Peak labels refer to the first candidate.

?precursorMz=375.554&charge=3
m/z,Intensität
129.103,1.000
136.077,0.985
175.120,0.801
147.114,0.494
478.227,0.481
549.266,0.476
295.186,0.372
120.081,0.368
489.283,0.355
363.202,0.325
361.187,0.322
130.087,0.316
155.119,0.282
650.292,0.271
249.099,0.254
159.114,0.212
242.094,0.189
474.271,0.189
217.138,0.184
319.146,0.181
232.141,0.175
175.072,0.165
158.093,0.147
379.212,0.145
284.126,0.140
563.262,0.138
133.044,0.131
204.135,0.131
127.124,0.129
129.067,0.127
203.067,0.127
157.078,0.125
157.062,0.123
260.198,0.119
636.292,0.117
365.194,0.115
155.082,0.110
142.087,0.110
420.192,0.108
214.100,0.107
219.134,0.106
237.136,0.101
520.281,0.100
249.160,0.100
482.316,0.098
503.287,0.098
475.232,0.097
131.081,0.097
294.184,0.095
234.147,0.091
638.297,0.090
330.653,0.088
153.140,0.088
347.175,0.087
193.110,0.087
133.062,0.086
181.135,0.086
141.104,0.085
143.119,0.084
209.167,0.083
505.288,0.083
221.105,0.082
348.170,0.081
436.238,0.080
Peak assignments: 175.120 = y1, 361.187 = y3, 489.283 = y4, 436.238 = y8(2+), 155.119 = b1, 158.093 = y1-17, 520.281 = b5-17, 127.124 = a1
Putative peptide: [Delta:H(2)C(2)]-KVPDAVKGER (25%)
Observed mass: 1123.640 Da

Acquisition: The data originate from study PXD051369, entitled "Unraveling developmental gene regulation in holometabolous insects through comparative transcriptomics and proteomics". The sample under study is from Bombyx mori. The digest was prepared with trypsin. Recorded with HCD fragmentation (instrument: Orbitrap Exploris 480).